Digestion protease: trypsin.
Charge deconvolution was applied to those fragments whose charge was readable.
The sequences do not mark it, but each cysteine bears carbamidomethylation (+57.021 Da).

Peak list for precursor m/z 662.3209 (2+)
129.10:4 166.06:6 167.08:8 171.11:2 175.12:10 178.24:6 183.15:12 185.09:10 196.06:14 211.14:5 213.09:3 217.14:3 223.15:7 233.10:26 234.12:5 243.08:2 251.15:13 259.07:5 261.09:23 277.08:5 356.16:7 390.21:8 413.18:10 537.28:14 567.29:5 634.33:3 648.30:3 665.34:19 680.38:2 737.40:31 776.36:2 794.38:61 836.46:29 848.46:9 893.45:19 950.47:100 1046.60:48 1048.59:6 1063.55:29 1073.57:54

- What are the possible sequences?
  EMIGVEQFSQR, 0.99

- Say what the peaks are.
  171.11	int(IG)
175.12	y(1)
233.10	a(2)
243.08	b(2)-H2O
261.09	b(2)
356.16	b(3)-H2O
390.21	y(3)
413.18	b(4)-H2O
537.28	y(4)
665.34	y(5)
776.36	y(6)-H2O
794.38	y(6)
893.45	y(7)
950.47	y(8)
1063.55	y(9)

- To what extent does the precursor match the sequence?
  The computed m/z is 662.3217; the error is therefore -1.2 ppm.

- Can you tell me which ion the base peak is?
  The peak at m/z 950.47 is assigned to y(8), which represents the last 8 residues (GVEQFSQR), charge 1+.

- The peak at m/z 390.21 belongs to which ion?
  You are looking at y(3) at m/z 390.21, which corresponds to the last 3 residues (SQR), charge 1+.